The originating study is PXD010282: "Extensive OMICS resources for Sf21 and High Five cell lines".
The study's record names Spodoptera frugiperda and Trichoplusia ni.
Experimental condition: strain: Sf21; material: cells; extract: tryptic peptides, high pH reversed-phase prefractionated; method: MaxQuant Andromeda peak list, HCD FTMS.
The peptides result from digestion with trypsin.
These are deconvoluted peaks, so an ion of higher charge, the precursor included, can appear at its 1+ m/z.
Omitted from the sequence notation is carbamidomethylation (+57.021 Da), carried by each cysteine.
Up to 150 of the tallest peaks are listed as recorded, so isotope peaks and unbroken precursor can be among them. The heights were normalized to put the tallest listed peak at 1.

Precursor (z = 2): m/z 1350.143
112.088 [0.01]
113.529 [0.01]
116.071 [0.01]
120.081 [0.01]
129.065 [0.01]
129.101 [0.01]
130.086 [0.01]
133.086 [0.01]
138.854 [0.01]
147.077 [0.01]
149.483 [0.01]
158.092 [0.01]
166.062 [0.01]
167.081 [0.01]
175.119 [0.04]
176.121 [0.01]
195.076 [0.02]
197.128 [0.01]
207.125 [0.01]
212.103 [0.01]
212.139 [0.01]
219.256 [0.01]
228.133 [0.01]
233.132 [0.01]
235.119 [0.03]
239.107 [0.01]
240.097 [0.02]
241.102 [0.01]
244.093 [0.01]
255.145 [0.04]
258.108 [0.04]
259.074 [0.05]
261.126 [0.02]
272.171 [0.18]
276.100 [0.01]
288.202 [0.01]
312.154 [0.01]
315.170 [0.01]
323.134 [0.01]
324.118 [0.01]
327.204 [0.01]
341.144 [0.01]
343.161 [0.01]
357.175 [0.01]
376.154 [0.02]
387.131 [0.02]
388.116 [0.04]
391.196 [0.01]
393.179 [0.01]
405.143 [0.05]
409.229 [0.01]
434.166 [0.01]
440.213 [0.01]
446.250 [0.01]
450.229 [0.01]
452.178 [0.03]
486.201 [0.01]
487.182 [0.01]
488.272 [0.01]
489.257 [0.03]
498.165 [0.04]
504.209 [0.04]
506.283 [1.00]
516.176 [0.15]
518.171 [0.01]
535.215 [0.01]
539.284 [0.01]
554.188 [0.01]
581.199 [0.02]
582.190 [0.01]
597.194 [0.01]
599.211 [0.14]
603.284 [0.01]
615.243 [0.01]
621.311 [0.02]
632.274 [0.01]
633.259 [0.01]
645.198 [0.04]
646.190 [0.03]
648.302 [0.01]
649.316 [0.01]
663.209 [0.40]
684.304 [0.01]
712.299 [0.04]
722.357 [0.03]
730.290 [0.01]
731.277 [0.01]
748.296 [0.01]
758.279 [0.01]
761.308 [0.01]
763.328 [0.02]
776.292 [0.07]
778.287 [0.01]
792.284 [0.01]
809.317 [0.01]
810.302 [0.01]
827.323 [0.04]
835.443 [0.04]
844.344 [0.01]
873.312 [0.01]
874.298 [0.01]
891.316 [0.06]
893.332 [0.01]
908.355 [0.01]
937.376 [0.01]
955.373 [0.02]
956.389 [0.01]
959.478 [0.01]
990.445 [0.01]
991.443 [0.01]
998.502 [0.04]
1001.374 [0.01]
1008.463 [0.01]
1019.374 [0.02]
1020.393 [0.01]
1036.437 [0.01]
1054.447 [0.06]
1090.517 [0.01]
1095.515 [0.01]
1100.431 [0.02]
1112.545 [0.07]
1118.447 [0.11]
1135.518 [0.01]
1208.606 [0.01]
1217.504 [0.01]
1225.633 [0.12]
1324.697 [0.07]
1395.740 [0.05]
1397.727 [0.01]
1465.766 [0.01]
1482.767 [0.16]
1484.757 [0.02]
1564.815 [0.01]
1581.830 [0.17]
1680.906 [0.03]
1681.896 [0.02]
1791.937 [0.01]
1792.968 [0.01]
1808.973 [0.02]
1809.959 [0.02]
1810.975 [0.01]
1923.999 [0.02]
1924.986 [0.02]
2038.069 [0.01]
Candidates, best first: {"(pyro)-QM(ox)EQM(ox)LDQVVSAVLNYLTDPHPR": "99%"}
Theoretical neutral mass: 2698.2731 Da
Intensity explained: 90%
Cleavages seen: 21 of 22
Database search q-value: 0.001
Precursor neutral mass: 2698.271 Da
Order not shown by the fragments: Q1-M2
Marked peaks:
- 175.119: y1 +R
- 272.171: y2 +P
- 409.229: y3 +H
- 506.283: y4 +P
- 621.311: y5 +D
- 722.357: y6 +T
- 835.443: y7 +L
- 998.502: y8 +Y
- 1112.545: y9 +N
- 1225.633: y10 +L
- 1324.697: y11 +V
- 1395.740: y12 +A
- 1482.767: y13 +S
- 1581.830: y14 +V
- 1680.906: y15 +V
- 1808.973: y16 +Q
- 1923.999: y17 +D
- 259.074: b2 +(pyro)-QM(ox)
- 388.116: b3 +E
- 516.176: b4 +Q
- 663.209: b5 +M(ox)
- 776.292: b6 +L
- 891.316: b7 +D
- 1019.374: b8 +Q
- 1118.447: b9 +V
- 1217.504: b10 +V
- 158.092: y1-NH3
- 255.145: y2-NH3
- 488.272: y4-H2O
- 489.257: y4-NH3
- 1095.515: y9-NH3
- 1208.606: y10-NH3
- 1564.815: y14-NH3
- 1791.937: y16-NH3
- 195.076: b2-CH4SO
- 324.118: b3-CH4SO
- 452.178: b4-CH4SO
- 498.165: b4-H2O
- 599.211: b5-CH4SO
- 645.198: b5-H2O
- 646.190: b5-NH3
- 712.299: b6-CH4SO
- 758.279: b6-H2O
- 827.323: b7-CH4SO
- 873.312: b7-H2O
- 874.298: b7-NH3
- 1001.374: b8-H2O
- 1054.447: b9-CH4SO
- 1100.431: b9-H2O
- 748.296: a6
- 207.125: internal PH-CO
- 228.133: internal QV
- 233.132: internal M(ox)L-CO
- 235.119: internal PH
- 240.097: internal EQ-H2O
- 244.093: internal DQ
- 258.108: internal EQ
- 261.126: internal M(ox)L
- 276.100: internal QM(ox)
- 327.204: internal QVV
- 343.161: internal DQV
- 357.175: internal LDQ
- 376.154: internal M(ox)LD
- 387.131: internal M(ox)EQ-H2O
- 391.196: internal LNY
- 405.143: internal M(ox)EQ
- 504.209: internal QM(ox)LD
- 112.088: imm R-NH3
- 176.121: y1 13C
- 241.102: internal EQ-H2O 13C
- 1681.896: y15 13C
- 1924.986: y17 13C